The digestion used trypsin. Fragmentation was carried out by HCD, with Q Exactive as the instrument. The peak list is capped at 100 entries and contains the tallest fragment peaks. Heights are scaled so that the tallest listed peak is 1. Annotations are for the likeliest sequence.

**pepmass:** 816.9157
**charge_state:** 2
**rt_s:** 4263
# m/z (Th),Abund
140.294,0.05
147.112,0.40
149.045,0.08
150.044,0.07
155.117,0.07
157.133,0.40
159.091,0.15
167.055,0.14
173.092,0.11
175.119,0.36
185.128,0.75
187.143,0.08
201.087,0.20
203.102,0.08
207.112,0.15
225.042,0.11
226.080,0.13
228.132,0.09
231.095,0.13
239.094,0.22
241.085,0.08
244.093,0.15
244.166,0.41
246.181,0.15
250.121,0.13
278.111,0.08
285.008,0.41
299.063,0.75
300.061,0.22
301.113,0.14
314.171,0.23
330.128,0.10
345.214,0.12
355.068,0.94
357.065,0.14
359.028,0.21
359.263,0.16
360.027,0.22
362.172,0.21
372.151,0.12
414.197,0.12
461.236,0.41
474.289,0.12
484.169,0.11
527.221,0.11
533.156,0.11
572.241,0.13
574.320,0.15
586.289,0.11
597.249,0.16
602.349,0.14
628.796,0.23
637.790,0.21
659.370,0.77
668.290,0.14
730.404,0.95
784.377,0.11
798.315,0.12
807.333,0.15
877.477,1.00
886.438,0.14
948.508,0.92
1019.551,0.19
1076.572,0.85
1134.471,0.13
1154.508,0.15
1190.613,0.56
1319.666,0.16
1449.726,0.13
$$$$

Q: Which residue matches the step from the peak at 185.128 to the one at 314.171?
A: The distance between the peaks is 129.043, which fits the residue mass of glutamate (E), 129.043.

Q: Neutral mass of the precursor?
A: Multiplying (m/z − 1.00728) by 2 gives a neutral mass of 1631.817 Da.

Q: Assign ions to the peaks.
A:
y1 +K	147.112
y2 +V	246.181
y3 +L	359.263
y4 +D	474.289
y6 +GA	602.349
y7 +G	659.370
y8 +A	730.404
y9 +F	877.477
y10 +A	948.508
y11 +A	1019.551
y12 +G	1076.572
y13 +N	1190.613
y14 +E	1319.666
b2 +IA	185.128
b3 +E	314.171
b6-NH3	597.249
b7-NH3	668.290
a2	157.133
internal-AE-CO	173.092
internal-AE	201.087
internal-EN-H2O	226.080
internal-EN	244.093
internal-ENG	301.113
internal-AEE	330.128
internal-ENGA	372.151

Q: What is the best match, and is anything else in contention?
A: {"IAEENGAAFAGGADLVK": 0.99}